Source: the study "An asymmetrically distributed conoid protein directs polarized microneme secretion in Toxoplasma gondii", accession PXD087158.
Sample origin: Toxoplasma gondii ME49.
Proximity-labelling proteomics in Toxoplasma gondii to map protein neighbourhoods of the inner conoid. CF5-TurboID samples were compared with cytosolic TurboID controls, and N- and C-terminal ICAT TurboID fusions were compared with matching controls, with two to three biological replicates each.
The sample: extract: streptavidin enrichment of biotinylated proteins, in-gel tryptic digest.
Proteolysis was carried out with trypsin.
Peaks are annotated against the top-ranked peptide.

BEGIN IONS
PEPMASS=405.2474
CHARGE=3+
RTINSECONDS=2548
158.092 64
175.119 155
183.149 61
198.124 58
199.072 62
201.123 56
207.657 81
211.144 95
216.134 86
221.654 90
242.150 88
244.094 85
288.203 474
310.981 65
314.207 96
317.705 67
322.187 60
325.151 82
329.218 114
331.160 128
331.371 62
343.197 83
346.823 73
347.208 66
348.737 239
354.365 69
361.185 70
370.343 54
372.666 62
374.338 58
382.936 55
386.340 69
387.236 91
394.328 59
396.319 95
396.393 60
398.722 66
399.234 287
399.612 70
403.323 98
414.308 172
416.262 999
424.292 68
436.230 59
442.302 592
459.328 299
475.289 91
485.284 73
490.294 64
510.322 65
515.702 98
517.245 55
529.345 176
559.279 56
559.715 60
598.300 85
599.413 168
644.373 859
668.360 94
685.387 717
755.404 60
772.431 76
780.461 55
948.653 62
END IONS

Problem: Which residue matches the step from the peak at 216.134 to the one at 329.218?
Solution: The gap amounts to 113.084; the matching residue is leucine or isoleucine (L/I) at residue mass 113.084.

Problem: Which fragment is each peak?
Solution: 416.262 is y3, 644.373 is y5, 685.387 is b6, 442.302 is b4, 288.203 is y2, 399.234 is y3-17, 529.345 is y4, 414.308 is a4, 175.119 is y1, 329.218 is b3, 314.207 is int SLI, 668.360 is b6-17, 221.654 is b4(2+), 242.150 is int IQ, 216.134 is b2, 244.094 is int QD, 343.197 is b6(2+), 772.431 is y6, 424.292 is b4-18, 158.092 is y1-17, 755.404 is y6-17, 198.124 is b2-18, 201.123 is int SL, 780.461 is b7-18

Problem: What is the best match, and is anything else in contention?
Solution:
1. KSLIQDIQLR [99%]